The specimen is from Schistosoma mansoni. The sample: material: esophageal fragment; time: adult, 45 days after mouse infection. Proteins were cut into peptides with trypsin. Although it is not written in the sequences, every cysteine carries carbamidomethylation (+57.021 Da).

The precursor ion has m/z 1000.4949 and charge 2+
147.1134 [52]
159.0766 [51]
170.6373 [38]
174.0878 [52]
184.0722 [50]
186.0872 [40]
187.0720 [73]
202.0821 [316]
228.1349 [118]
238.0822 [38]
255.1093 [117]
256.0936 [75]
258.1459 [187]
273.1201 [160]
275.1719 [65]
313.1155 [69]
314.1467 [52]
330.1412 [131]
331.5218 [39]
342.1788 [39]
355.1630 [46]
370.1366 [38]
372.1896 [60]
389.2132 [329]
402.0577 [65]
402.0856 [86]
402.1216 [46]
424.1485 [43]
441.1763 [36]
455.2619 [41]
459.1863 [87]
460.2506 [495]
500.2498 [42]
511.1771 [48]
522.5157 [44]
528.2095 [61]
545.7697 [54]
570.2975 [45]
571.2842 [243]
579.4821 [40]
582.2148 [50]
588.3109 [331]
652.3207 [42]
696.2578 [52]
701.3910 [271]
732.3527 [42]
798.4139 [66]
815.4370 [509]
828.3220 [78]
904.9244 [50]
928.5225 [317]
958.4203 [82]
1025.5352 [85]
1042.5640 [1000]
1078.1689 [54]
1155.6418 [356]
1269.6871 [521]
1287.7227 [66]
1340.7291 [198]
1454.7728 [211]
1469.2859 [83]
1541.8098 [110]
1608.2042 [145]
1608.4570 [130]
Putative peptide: NSAGESNANINLNLQANQK
Match confidence: 99%
Not ruled out: n/a
Modified residues: none; Molecular formula: C80H134N28O32; Calculated mass: 1998.9719 Da; Error: +1.7 ppm; Bond coverage: 17 of 18; Measured neutral mass: 1998.975 Da; Residues the ladder does not order: N1-S2
Labelled peaks: y1 at 147.1134 | SA internal at 159.0766 | a2 at 174.0878 | b2-H2O at 184.0722 | NA internal at 186.0872 | GE internal at 187.0720 | b2 at 202.0821 | NI internal at 228.1349 | b3-H2O at 255.1093 | b3-NH3 at 256.0936 | y2-NH3 at 258.1459 | b3 at 273.1201 | y2 at 275.1719 | b4-NH3 at 313.1155 | QAN internal at 314.1467 | b4 at 330.1412 | NIN internal at 342.1788 | y3-NH3 at 372.1896 | y3 at 389.2132 | b5-H2O at 441.1763 | NINL internal at 455.2619 | b5 at 459.1863 | y4 at 460.2506 | b6-H2O at 528.2095 | y5-NH3 at 571.2842 | y5 at 588.3109 | y6 at 701.3910 | y7-NH3 at 798.4139 | y7 at 815.4370 | b9-NH3 at 828.3220 | y8 at 928.5225 | b10 at 958.4203 | y9-NH3 at 1025.5352 | y9 at 1042.5640 | y10 at 1155.6418 | y11 at 1269.6871 | y12 at 1340.7291 | y13 at 1454.7728 | y14 at 1541.8098